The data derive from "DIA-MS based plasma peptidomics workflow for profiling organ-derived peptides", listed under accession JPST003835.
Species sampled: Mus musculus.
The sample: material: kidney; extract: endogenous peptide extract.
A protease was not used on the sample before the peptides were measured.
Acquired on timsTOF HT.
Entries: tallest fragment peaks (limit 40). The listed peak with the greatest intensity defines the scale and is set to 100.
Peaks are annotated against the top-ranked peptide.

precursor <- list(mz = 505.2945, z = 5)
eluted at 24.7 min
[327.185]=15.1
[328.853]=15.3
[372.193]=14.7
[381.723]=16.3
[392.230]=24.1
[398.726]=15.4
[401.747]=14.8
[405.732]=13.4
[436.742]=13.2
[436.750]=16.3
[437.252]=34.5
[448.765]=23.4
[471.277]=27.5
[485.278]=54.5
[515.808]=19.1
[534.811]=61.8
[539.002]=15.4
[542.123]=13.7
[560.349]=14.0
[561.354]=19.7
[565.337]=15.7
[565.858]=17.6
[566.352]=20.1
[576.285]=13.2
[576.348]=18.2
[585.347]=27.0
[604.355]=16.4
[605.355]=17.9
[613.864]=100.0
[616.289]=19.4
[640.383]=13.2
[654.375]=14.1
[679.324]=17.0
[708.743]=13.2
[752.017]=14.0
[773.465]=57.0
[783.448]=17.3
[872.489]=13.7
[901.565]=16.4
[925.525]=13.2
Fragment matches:
392.230,b7-H2O++
436.750,b8++
485.278,b9++
534.811,b10++
560.349,y5
565.337,y10++
605.355,y11-NH3++
613.864,y11++
773.465,y7
783.448,b7-H2O
872.489,b8
901.565,y8
Proposed peptide: SKSRLQTAPVPMPDLKNVRSKIG
Estimated probability: 0.90
Also possible: -
Mods: none
Precursor mass error: +7.9 ppm
Explained intensity: 46%
Backbone bonds with an ion: 8 of 22
Protein match: Microtubule-associated protein tau (Mapt, P10637)
Taxon: Mus musculus
Neutral mass: 2521.436 Da
Order not shown by the fragments: S1-A8, P11-M12, D14-L15, N17-V18, R19-G23